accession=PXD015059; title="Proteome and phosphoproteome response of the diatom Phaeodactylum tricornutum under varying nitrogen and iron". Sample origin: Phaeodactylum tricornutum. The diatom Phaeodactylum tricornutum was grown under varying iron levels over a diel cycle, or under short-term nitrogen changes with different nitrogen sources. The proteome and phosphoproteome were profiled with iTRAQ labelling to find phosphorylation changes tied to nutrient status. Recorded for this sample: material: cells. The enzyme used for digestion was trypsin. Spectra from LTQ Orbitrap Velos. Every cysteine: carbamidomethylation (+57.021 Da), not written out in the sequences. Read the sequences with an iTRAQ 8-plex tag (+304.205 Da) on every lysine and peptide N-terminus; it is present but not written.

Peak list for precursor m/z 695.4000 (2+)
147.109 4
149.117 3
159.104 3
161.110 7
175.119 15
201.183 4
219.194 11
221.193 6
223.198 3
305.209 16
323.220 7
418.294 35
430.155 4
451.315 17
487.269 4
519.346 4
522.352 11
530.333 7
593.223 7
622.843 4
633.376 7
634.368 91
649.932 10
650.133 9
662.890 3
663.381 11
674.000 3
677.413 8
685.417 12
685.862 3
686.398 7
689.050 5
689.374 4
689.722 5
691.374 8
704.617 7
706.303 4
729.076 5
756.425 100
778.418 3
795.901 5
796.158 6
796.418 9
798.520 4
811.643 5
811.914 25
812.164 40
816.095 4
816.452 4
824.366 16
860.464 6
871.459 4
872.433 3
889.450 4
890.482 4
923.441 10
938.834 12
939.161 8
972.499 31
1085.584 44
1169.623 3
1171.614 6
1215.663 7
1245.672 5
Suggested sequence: ITDPEILER (probable, 90%)
PTMs: only the fixed ones; Chemical formula: C54[13C]7H104N15[15N]O20; Precursor mass error: +2.6 ppm; Organism: Phaeodactylum tricornutum; Precursor neutral mass: 1388.785 Da; Residues the ladder does not order: P4-E5, I6-E8
Marked peaks:
147.109 4 none
149.117 3 none
159.104 3 none
161.110 7 none
175.119 15 y1
201.183 4 none
219.194 11 none
221.193 6 none
223.198 3 none
305.209 16 none
323.220 7 none
418.294 35 b1
430.155 4 none
451.315 17 none
487.269 4 none
519.346 4 b2
522.352 11 none
530.333 7 y4
593.223 7 none
622.843 4 none
633.376 7 none
634.368 91 b3
649.932 10 none
650.133 9 none
662.890 3 none
663.381 11 none
674.000 3 none
677.413 8 none
685.417 12 none
685.862 3 none
686.398 7 parent-H2O^2
689.050 5 none
689.374 4 none
689.722 5 none
691.374 8 none
704.617 7 none
706.303 4 none
729.076 5 none
756.425 100 y6
778.418 3 none
795.901 5 none
796.158 6 none
796.418 9 none
798.520 4 none
811.643 5 none
811.914 25 none
812.164 40 none
816.095 4 none
816.452 4 none
824.366 16 none
860.464 6 b5
871.459 4 y7
872.433 3 none
889.450 4 none
890.482 4 none
923.441 10 none
938.834 12 none
939.161 8 none
972.499 31 y8
1085.584 44 none
1169.623 3 none
1171.614 6 none
1215.663 7 b8
1245.672 5 none